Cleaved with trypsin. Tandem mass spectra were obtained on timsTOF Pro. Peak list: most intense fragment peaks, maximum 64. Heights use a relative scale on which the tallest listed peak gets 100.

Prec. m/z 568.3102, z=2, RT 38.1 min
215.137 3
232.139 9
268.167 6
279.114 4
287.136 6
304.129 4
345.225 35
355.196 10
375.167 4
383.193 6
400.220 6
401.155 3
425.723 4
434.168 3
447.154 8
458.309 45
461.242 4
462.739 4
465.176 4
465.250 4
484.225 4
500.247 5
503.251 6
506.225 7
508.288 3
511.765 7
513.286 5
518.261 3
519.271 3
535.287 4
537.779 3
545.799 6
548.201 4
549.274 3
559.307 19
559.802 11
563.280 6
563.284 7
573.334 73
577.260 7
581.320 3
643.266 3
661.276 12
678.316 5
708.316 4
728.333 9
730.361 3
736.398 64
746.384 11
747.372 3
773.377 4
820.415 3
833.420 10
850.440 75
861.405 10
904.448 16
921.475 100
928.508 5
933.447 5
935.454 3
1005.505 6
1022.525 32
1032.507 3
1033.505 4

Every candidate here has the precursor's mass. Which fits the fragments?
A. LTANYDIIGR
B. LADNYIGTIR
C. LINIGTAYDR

LTANYDIIGR, option A. Count the b and y ions that match: 15 for A, 4 for B and 2 for C.

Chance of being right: 0.99
Annotated peaks: 232.139 is y2; 345.225 is y3; 458.309 is y4; 573.334 is y5; 736.398 is y6; 850.440 is y7; 425.723 is y7(2+); 921.475 is y8; 461.242 is y8(2+); 1022.525 is y9; 511.765 is y9(2+); 215.137 is b2; 400.220 is b4; 563.284 is b5; 678.316 is b6; 833.420 is y7-NH3; 904.448 is y8-NH3; 1005.505 is y9-NH3; 503.251 is y9-NH3(2+); 268.167 is b3-H2O; 383.193 is b4-NH3; 661.276 is b6-NH3; 773.377 is b7-H2O; 535.287 is a5; 559.307 is p-H2O(2+); 559.802 is p-NH3(2+); 287.136 is internal TAN; 506.225 is internal NYDI